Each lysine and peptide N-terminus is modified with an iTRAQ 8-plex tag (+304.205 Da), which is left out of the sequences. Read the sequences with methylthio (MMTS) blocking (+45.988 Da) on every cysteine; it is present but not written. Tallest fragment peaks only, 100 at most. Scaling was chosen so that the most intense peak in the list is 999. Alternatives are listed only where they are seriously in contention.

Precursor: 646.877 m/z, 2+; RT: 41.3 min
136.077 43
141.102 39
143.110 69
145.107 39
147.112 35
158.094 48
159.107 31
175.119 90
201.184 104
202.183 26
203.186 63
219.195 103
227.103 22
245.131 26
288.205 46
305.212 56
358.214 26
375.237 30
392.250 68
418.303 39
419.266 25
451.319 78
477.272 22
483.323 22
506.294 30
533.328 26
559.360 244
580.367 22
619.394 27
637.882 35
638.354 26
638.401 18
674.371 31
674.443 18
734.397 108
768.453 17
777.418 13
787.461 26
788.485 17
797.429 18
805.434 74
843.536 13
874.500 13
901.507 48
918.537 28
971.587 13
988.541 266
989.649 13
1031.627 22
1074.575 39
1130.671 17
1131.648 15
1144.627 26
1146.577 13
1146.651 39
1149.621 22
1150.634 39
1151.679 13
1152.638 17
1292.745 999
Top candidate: SNIDALLSR
Assignment confidence: 0.99
Elemental formula: C48[13C]7H97N16[15N]O18
Monoisotopic mass: 1291.7403 Da
Protein: RNA-binding protein Raly (RALY, Q9UKM9)
Position in protein: 199-207
Neutral mass: 1291.739 Da
Order not shown by the fragments: L7-S8
Ions assigned: 175.119 (y1), 375.237 (y3), 559.360 (y5), 674.371 (y6), 787.461 (y7), 901.507 (y8), 392.250 (b1), 506.294 (b2), 734.397 (b4), 805.434 (b5), 918.537 (b6), 158.094 (y1-NH3), 358.214 (y3-NH3), 637.882 (precursor-H2O²⁺), 638.354 (precursor-NH3²⁺), 1292.745 (precursor), 305.212 (tag ion)

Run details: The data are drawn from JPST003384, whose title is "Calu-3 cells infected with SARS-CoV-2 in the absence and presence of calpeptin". Organism(s): Homo sapiens. Conditions of this sample: strain: Calu-3; material: cells. Protease for the digest: trypsin. Instrument: TripleTOF 5600.